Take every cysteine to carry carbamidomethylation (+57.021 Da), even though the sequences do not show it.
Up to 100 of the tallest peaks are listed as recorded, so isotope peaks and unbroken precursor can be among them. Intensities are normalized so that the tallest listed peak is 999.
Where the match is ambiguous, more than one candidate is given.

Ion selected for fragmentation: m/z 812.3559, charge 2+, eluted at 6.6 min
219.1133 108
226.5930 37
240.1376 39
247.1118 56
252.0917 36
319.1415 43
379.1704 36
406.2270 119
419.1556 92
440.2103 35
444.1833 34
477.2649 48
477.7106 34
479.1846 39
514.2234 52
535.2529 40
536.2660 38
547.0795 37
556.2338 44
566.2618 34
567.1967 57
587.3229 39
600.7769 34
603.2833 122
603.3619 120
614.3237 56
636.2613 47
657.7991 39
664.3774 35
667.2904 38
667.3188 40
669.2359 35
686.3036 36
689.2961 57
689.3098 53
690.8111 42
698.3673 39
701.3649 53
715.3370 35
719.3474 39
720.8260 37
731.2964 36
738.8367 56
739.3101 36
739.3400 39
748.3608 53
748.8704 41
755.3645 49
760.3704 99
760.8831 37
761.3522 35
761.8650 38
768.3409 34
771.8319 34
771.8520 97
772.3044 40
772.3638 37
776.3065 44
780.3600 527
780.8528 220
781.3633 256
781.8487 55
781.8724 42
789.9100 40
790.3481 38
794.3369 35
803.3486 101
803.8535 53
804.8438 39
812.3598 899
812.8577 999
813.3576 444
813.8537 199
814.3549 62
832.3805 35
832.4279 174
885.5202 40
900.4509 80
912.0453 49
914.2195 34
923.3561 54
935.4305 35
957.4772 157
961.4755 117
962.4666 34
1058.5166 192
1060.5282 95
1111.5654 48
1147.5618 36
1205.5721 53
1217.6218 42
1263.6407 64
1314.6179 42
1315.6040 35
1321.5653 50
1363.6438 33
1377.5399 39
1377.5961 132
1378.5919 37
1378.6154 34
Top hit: M(ox)VGDM(ox)TGAQSHASTAK 0.99
Mods: oxidation on M1 and oxidation on M5
Elemental formula: C63H106N20O26S2
Source protein: Interferon induced transmembrane protein 6 (Ifitm6, A0A1B0GS75)
Protein positions: 79-94
Species: Mus musculus
Order taken from the database: G3-D4, A8-Q9, S13-A15
Fragment matches: 812.8577 precursor++ iso1; 812.3598 precursor++; 780.3600 precursor-CH4SO++; 813.3576 precursor++ iso2; 813.8537 precursor++ iso3; 1058.5166 y11; 957.4772 y10; 1377.5961 y14; 603.2833 y12++; 406.2270 y4; 219.1133 a2; 803.3486 precursor-H2O++; 419.1556 b4; 900.4509 y9; 614.3237 y6; 247.1118 b2; 738.8367 y15++; 923.3561 b9; 689.3098 y14++; 1205.5721 y12; 701.3649 y7; 803.8535 precursor-H2O++ iso1; 477.2649 y5; 739.3400 y15++ iso1; 1378.5919 y14 iso1; 739.3101 b15++; 731.2964 b8-CH4SO

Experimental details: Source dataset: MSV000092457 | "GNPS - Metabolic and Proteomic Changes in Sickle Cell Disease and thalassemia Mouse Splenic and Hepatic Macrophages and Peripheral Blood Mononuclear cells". The sample is from Mus musculus. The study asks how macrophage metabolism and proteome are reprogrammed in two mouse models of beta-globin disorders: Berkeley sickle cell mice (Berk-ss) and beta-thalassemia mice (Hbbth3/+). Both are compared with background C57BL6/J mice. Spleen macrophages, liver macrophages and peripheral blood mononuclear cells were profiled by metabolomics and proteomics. Experimental condition: material: spleen macrophages; health: beta-thalassemia; genotype: Hbbth3/+ (heterozygous beta1/beta2 globin deletion). The proteins underwent trypsin digestion. Instrument = timsTOF Pro 2.